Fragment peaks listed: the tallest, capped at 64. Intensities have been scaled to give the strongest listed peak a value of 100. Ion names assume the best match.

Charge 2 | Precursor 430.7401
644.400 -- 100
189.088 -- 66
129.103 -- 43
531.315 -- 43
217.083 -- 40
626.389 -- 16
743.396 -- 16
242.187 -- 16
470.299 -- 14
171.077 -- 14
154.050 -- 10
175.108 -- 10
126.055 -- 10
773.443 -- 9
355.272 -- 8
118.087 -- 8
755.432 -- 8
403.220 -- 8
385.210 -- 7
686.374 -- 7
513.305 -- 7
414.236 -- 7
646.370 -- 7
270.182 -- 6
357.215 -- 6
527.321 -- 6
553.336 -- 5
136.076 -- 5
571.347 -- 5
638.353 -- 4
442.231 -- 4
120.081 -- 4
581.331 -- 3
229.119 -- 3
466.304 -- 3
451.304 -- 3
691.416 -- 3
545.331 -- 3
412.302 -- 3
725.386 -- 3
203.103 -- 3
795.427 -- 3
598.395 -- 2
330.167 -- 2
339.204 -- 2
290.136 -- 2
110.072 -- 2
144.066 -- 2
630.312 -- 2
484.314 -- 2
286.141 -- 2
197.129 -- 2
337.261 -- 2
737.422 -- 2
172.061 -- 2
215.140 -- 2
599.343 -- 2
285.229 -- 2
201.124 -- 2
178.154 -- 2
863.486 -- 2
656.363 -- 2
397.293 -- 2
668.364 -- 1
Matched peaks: 118.087 is y_1 +V | 175.108 is y_2 +G | 290.136 is y_3 +D | 403.220 is y_4 +L | 531.315 is y_5 +K | 644.400 is y_6 +I | 773.443 is y_7 +E | 217.083 is b_2 +SE | 330.167 is b_3 +I | 571.347 is b_5 +KL | 686.374 is b_6 +D | 743.396 is b_7 +G | 385.210 is y_4-H2O | 513.305 is y_5-H2O | 626.389 is y_6-H2O | 755.432 is y_7-H2O | 553.336 is b_5-H2O | 668.364 is b_6-H2O | 725.386 is b_7-H2O | 189.088 is a_2 | 201.124 is int LD-CO | 229.119 is int LD | 242.187 is int IK | 286.141 is int LDG | 355.272 is int IKL | 357.215 is int KLD | 414.236 is int KLDG | 470.299 is int IKLD | 484.314 is int EIKL
Candidate: SEIKLDGV
Probability correct: 99%
Other possibilities: -
Modifications: none; Calculated mass: 859.4651 Da; Mass error: +0.6 ppm; Matched intensity: 72%; Backbone bonds with an ion: 7 of 7; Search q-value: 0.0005; Protein match: Translin-associated protein X (TSNAX, Q99598); Protein positions: 90-97; Species: Homo sapiens; Neutral mass: 859.466 Da

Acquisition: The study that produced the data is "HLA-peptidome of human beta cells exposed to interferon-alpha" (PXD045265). The sample was taken from Homo sapiens. Recorded for this sample: strain: ECN90 beta-cell line; material: pancreatic beta cells; treatment: interferon-alpha; fraction: even HPLC fractions pool. Digestion: none; peptides measured without protease treatment. Note that the instrument was Q Exactive HF.